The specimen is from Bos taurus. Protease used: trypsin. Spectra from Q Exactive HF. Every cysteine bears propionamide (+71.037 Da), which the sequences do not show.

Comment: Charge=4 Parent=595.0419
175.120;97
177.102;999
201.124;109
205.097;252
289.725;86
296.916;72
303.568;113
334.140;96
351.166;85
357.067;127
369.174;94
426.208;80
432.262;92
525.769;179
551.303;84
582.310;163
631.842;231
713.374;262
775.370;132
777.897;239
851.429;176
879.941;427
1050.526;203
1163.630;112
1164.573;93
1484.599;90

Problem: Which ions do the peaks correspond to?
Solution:
ion	m/z
y(1)	175.120
a(2)	177.102
b(2)	205.097
b(3)	334.140
y(3)	432.262
y(8)^2	525.769
y(9)^2	582.310
y(10)^2	631.842
y(11)^2	713.374
y(6)	775.370
y(12)^2	777.897
y(13)^2	851.429
y(14)^2	879.941
y(8)	1050.526
y(9)	1163.630

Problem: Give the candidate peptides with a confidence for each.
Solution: GFEDGLGFEYVIFKNNDEKR, probability 0.99

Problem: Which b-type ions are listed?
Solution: b2 and b3.

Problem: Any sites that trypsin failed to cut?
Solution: Missed after K14 and K19; count 2.

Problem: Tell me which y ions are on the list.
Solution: y1, y3, y6, y8, y9, y10, y11, y12, y13 and y14.